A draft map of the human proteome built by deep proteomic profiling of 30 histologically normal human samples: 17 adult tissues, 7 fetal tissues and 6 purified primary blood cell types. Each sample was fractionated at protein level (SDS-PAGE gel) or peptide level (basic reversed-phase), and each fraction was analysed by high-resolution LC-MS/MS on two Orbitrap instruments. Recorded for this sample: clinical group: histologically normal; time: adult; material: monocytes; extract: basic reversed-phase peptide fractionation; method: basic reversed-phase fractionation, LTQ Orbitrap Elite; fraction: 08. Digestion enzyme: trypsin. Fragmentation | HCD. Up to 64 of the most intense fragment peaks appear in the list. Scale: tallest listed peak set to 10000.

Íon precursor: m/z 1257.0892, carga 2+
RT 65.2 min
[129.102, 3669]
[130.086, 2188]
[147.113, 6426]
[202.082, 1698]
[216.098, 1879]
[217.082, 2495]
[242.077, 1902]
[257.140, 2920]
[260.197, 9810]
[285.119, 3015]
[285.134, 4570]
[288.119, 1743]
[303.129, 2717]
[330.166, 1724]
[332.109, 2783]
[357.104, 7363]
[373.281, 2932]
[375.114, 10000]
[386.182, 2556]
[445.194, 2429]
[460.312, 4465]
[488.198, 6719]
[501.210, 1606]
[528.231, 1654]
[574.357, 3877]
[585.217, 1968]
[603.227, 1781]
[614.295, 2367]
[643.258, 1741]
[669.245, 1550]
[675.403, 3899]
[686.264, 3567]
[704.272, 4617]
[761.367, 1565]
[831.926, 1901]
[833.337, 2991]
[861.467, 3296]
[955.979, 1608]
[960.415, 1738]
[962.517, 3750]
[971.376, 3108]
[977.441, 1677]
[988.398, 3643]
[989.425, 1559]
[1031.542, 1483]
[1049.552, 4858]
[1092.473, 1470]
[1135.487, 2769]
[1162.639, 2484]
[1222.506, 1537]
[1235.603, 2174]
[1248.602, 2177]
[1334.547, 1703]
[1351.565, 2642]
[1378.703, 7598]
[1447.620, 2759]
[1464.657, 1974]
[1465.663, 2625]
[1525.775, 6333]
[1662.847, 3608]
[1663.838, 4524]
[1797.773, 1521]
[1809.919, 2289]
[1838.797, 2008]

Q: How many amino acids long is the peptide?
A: A total of 22 residues.

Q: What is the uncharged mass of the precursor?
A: With 1.00728 as the proton mass, (m/z − 1.00728) × 2 = 2512.164 Da.

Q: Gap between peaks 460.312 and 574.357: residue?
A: Taking the difference yields 114.045, in agreement with asparagine (N), residue mass 114.043.

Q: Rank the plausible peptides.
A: (carb)-DTDLDTFHFSELSTGETNSLIK
P(correct): 99%

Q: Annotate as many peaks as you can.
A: 147.113 y(1), 260.197 y(2), 373.281 y(3), 460.312 y(4), 574.357 y(5), 675.403 y(6), 861.467 y(8), 962.517 y(9), 1049.552 y(10), 1162.639 y(11), 1378.703 y(13), 1525.775 y(14), 1662.847 y(15), 831.926 y(15)^2, 1809.919 y(16), 955.979 y(17)^2, 375.114 b(3), 488.198 b(4), 603.227 b(5), 704.272 b(6), 988.398 b(8), 1135.487 b(9), 1222.506 b(10), 1351.565 b(11), 1838.797 b(16), 129.102 y(1)-H2O, 130.086 y(1)-NH3, 1031.542 y(10)-H2O, 242.077 b(2)-H2O, 357.104 b(3)-H2O, 585.217 b(5)-H2O, 686.264 b(6)-H2O, 833.337 b(7)-H2O, 202.082 int. NS, 216.098 int. TN, 217.082 int. TD, 257.140 int. FH-CO, 285.119 int. TNS-H2O, 285.134 int. FH, 288.119 int. TGE, 303.129 int. TNS, 330.166 int. TDL, 386.182 int. TFH, 445.194 int. TDLD, 501.210 int. DTFH, 1663.838 y(15) M+1

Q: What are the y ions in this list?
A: y1, y2, y3, y4, y5, y6, y8, y9, y10, y11, y13, y14, y15, y16 and y17.

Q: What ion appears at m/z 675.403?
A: Ion: y(6). m/z: 675.403. Corresponds to the last 6 residues (TNSLIK), charge 1+.

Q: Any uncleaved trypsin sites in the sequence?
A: Count: 0.

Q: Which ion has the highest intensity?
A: The signal at m/z 375.114 is annotated b(3): the first 3 residues (DTD), charge 1+.